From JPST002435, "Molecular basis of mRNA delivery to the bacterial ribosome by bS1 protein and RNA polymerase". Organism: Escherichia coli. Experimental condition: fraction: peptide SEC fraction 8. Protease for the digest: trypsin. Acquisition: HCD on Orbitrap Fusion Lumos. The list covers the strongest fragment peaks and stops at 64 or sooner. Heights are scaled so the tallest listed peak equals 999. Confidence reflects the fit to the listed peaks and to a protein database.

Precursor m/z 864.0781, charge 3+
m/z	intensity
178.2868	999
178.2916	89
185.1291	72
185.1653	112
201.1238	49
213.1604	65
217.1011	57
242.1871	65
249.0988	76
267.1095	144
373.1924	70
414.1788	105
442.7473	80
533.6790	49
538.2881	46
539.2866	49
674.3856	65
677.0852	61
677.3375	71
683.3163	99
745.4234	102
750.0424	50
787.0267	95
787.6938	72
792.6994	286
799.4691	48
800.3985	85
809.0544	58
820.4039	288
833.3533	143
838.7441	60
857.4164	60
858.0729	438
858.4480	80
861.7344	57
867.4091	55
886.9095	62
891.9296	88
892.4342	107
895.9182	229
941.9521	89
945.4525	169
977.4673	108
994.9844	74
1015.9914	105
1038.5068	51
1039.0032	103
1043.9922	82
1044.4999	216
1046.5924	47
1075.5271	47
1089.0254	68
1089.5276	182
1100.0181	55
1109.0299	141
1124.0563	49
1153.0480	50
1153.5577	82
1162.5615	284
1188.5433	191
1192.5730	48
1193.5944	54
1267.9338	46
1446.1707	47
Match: EHFTSVVGADQDDAEMLAEELRK, very likely
Chemical formula: C109H172N30O41S
Precursor mass error: +4.2 ppm
Bond coverage: 9 of 22
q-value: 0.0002
Protein's organism: Escherichia coli
Neutral mass: 2589.212 Da
Fragment ions:
prec-H2O(3+): 858.0729
y21(2+): 1162.5615
y16(2+): 895.9182
y17(2+): 945.4525
b2: 267.1095
b3: 414.1788
y19(2+)+i: 1039.0032
y6: 745.4234
b6-H2O: 683.3163
b7: 800.3985
y21-H2O(2+): 1153.5577
b2-H2O: 249.0988
y18(2+): 994.9844
y20(2+): 1089.0254
y5: 674.3856
y16-H2O(2+): 886.9095
b8: 857.4164
y15(2+): 867.4091
y19(2+): 1038.5068